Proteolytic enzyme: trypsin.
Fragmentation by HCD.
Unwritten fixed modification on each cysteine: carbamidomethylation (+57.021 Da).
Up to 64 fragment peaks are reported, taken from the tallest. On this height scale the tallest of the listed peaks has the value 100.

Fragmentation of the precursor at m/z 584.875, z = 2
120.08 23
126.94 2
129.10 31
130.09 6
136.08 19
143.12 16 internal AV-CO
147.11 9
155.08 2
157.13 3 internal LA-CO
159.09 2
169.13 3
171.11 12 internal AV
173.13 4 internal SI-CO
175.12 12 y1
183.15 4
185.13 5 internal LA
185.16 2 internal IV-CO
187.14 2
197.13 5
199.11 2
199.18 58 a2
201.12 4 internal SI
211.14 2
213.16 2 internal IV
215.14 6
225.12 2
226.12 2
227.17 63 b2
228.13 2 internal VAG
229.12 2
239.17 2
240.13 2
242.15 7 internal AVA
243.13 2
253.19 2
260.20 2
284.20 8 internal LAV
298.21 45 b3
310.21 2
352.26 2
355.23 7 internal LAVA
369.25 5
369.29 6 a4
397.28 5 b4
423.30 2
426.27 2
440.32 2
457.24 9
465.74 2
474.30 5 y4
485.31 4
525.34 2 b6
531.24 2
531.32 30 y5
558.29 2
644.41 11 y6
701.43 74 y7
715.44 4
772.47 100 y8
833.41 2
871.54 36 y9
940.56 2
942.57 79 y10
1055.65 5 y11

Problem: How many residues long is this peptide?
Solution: It contains 12 residues.

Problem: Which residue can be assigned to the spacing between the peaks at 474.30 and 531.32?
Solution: Spacing 57.02 -> glycine (G), residue mass 57.02.

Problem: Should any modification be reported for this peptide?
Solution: No, none.

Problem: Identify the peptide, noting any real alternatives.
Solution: LLAVAGLGSIVR (99%)